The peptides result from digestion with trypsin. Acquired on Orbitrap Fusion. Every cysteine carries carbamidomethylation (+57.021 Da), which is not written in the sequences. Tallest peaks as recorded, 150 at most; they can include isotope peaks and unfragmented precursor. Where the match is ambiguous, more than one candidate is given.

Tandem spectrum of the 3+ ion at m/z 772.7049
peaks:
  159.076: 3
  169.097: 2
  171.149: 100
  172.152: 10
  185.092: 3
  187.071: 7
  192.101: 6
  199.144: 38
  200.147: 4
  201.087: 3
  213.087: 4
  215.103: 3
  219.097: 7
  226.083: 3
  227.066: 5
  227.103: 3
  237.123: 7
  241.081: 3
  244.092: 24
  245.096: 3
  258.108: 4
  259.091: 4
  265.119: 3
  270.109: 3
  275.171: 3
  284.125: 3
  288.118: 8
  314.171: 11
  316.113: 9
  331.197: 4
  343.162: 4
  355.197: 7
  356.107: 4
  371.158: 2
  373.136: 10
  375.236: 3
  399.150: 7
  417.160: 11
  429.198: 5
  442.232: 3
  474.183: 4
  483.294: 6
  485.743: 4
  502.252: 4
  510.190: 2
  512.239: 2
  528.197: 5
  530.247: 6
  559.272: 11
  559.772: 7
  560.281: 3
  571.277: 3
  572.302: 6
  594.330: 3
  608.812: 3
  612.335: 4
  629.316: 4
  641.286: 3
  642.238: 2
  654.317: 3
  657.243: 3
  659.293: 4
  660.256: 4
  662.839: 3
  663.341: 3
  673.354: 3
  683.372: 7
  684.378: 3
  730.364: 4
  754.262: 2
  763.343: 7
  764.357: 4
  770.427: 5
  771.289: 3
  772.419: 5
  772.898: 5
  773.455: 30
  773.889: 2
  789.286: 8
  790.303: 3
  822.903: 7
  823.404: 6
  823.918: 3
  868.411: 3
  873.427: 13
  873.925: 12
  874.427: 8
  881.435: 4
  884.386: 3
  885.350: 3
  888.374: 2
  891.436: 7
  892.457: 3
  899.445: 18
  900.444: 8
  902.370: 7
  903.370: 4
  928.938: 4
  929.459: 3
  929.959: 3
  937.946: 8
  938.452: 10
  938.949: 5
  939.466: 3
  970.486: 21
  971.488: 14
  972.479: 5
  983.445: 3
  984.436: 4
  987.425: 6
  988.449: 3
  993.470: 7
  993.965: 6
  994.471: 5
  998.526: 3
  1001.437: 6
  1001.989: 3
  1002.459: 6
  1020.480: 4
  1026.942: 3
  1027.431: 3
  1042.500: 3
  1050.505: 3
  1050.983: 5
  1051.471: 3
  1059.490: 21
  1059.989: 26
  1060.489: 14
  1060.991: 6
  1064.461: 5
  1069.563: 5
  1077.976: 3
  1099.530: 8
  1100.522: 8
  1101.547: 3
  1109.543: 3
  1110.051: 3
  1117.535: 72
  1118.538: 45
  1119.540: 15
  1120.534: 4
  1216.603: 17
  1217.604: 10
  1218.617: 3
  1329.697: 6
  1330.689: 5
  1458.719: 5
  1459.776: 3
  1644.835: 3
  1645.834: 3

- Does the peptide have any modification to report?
  No modifications to list.

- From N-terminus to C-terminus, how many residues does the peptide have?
  It has 21 residues.

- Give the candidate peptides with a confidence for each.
  VVDQETGEEIVPEKKEASEAE, almost certain, 99%

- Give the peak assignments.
  159.08  int. TG
171.15  a2
172.15  a2 M+1
187.07  int. GE
199.14  b2
200.15  b2 M+1
201.09  y2-H2O
215.10  int. VD
219.10  y2
227.10  int. PE
241.08  int. EE-H2O
244.09  int. DQ
245.10  int. DQ M+1
258.11  int. QE
259.09  int. EE
270.11  int. ETG-H2O
288.12  int. ETG
314.17  b3
316.11  int. GEE
343.16  int. VDQ
355.20  int. PEK
373.14  int. DQE
417.16  y4-H2O
429.20  int. GEEI
442.23  b4
474.18  int. DQET
483.29  int. PEKK
559.27  y10++
559.77  y10++ M+1
571.28  b5
608.81  y11++
612.34  int. PEKKE
654.32  b6-H2O
683.37  int. PEKKEA
684.38  int. PEKKEA M+1
763.34  y7
822.90  y15++
823.40  y15++ M+1
873.43  y16++
873.93  y16++ M+1
874.43  y16++ M+2
891.44  y8
928.94  y17-H2O++
937.95  y17++
938.45  y17++ M+1
938.95  y17++ M+2
987.43  b9
993.47  y18-NH3++
993.97  y18-NH3++ M+1
994.47  y18-NH3++ M+2
1001.99  y18++
1002.46  y9-H2O
1020.48  y9
1050.98  y19-NH3++
1059.49  y19++
1059.99  y19++ M+1
1060.49  y19++ M+2
1060.99  y19++ M+3
1099.53  y10-H2O
1100.52  b10
1117.54  y10
1118.54  y10 M+1
1119.54  y10 M+2
1120.53  y10 M+3
1216.60  y11
1217.60  y11 M+1
1218.62  y11 M+2
1329.70  y12
1458.72  y13

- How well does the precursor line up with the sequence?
  Calculated m/z 772.7078 implies an error of -3.8 ppm.